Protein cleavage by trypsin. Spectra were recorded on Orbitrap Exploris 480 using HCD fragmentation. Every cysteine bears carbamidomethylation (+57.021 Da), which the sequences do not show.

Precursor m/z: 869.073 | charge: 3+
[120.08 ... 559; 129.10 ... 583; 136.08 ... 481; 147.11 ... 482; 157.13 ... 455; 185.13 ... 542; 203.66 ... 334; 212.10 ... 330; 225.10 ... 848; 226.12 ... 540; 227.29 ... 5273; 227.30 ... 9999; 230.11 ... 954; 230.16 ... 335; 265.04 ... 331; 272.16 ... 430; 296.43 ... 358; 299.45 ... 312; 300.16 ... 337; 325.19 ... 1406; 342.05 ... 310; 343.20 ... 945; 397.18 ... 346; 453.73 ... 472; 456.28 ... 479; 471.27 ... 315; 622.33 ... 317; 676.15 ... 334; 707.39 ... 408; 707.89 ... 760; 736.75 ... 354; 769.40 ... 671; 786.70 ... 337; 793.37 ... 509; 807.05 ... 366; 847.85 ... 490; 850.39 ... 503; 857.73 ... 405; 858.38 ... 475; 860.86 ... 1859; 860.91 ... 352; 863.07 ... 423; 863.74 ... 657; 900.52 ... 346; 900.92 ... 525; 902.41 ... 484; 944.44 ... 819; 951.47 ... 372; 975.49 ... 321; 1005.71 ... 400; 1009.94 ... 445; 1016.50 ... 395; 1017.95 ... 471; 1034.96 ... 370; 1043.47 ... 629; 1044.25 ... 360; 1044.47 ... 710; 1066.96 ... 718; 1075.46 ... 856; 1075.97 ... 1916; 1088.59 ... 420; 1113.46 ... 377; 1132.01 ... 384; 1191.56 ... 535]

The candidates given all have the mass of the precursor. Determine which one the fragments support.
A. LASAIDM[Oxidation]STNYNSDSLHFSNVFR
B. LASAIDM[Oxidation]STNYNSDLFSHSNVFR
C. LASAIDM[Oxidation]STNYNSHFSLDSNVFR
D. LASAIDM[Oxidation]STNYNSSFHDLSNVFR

LASAIDM[Oxidation]STNYNSDSLHFSNVFR, choice A. Tally of matched b and y ions: 14 for A, 12 for B, 12 for C and 12 for D.

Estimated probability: 0.99
Peak identities: 120.08 = imm. F | 136.08 = imm. Y | 157.13 = a_2 | 185.13 = b_2 | 212.10 = internal-ASA-H2O | 230.11 = internal-ASA | 272.16 = b_3 | 300.16 = internal-AID | 325.19 = b_4-H2O | 343.20 = b_4 | 453.73 = y_7++ | 456.28 = b_5 | 622.33 = y_5 | 769.40 = y_6 | 793.37 = y_13++ | 850.39 = y_14++ | 863.07 = p-H2O+++ | 900.92 = y_15++ | 944.44 = y_16++ | 1017.95 = y_17++ | 1043.47 = y_18-CH4SO++ | 1066.96 = y_18-NH3++ | 1075.46 = y_18++ | 1075.97 = y_18++ isotope | 1132.01 = y_19++